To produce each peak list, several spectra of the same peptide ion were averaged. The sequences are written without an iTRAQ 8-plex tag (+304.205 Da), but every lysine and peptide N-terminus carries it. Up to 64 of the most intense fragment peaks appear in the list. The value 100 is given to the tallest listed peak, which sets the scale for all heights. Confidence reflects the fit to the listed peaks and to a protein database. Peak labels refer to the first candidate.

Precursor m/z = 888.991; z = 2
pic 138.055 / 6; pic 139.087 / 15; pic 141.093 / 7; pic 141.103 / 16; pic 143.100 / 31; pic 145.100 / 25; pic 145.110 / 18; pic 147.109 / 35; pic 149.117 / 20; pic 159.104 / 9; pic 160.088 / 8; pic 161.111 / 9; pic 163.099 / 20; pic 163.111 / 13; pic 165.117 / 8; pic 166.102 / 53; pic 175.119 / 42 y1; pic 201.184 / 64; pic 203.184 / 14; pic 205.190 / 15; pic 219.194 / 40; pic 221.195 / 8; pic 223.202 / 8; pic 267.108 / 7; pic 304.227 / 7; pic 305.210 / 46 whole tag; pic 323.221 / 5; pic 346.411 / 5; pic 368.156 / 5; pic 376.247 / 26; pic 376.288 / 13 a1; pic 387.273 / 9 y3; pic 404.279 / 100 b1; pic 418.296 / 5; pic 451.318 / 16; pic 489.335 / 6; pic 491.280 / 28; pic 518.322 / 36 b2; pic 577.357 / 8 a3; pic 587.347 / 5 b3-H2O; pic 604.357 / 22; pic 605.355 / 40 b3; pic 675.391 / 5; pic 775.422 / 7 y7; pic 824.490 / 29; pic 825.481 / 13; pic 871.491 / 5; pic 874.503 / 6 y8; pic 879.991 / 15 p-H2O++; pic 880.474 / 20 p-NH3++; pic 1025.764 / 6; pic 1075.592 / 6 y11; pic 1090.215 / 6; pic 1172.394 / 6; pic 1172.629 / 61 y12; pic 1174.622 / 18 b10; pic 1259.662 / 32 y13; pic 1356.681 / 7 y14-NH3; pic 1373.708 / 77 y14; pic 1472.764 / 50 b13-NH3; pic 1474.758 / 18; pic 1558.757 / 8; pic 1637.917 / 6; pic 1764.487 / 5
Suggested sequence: VNSPGGSVTASEVIR
Confidence: 99%
Chemical formula: C68[13C]7H129N22[15N]O26 | Intensity explained: 47% | Backbone bonds with an ion: 9 of 14 | Protein: Protease 4 (sppA, P08395) | Protein's organism: Escherichia coli | Residues whose order the peaks leave open: G5-S7, T9-A10, S11-E12, V13-I14

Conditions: The sample was taken from Escherichia coli. MS/MS fragmentation: HCD.